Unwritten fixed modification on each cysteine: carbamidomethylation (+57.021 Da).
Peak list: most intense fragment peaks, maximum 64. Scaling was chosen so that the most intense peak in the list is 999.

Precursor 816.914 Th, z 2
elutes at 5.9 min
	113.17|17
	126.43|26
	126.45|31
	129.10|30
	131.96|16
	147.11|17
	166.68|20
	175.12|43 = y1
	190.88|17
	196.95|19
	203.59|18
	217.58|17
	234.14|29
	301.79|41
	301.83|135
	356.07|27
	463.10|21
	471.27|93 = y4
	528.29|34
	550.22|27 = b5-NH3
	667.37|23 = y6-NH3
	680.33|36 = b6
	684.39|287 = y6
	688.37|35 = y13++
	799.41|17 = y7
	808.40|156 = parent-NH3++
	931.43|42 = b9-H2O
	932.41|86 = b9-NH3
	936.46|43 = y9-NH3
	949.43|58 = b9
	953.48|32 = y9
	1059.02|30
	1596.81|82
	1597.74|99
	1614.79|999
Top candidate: QETAHLGPDGRPAQR, 90%
Calculated monoisotopic mass: 1631.8128 Da | Explained intensity: 36% | Organism: Sordaria macrospora | Residues the ladder does not order: Q1-E2, T3-L6, G7-P8, G10-R11, P12-Q14

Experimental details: The sample originates from Sordaria macrospora. Conditions of this sample: strain: R19027 (wild type); genotype: wild type; genome: PRJNA391581; material: mycelium; time: 7 days; medium: BMM liquid medium; method: trypsin digestion, pH 8. Peptides were generated by digestion with trypsin.